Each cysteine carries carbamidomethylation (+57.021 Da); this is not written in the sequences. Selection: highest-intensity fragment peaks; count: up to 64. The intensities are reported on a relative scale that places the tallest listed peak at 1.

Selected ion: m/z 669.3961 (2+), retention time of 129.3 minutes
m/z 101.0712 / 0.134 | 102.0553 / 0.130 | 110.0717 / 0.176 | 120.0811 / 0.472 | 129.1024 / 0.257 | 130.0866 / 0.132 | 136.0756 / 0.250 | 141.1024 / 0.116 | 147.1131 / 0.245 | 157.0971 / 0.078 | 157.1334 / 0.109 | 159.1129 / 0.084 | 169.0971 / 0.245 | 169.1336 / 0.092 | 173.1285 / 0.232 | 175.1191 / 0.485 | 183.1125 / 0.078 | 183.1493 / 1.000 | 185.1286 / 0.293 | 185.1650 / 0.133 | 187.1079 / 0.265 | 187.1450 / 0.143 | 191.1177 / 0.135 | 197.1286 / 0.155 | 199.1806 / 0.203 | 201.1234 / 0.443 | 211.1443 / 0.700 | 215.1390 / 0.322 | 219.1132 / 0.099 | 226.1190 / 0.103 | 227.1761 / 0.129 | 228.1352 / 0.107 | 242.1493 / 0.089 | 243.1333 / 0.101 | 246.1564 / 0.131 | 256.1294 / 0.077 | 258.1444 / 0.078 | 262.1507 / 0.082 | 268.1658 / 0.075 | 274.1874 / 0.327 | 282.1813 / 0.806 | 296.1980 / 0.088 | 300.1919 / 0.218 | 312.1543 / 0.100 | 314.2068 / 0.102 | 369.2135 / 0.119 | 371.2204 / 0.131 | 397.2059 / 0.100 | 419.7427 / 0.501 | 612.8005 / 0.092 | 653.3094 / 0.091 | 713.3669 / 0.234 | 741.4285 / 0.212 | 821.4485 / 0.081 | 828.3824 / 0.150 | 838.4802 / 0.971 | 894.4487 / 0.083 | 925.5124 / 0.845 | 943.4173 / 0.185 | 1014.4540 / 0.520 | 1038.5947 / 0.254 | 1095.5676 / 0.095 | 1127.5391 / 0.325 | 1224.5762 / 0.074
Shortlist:
1. VSLLSPPQVLER [firm]
Molecular formula: C60H104N16O18
Calculated monoisotopic mass: 1336.7715 Da
Intensity explained: 37%
Bond coverage: 6 of 11
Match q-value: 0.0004
Source protein: Major facilitator superfamily (MFS) profile domain-containing protein (mct-5, Q22109)
Order not fixed by the main ion series: V1-S2, P7-E11
Peaks accounted for: {"101.0712": "imm(Q)", "102.0553": "imm(E)", "159.1129": "a2", "169.0971": "b2-H2O", "175.1191": "y1", "187.1079": "b2", "282.1813": "b3-H2O", "296.1980": "int SLL-H2O", "300.1919": "b3", "314.2068": "int SLL", "371.2204": "y6^2+", "419.7427": "y7^2+", "741.4285": "y6", "821.4485": "y7-NH3", "838.4802": "y7", "925.5124": "y8", "1038.5947": "y9"}

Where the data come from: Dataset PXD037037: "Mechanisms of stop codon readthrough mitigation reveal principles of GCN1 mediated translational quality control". Species in the dataset: Caenorhabditis elegans and Homo sapiens. Protease for the digest: trypsin. Precursors were fragmented using HCD; instrument: Q Exactive HF.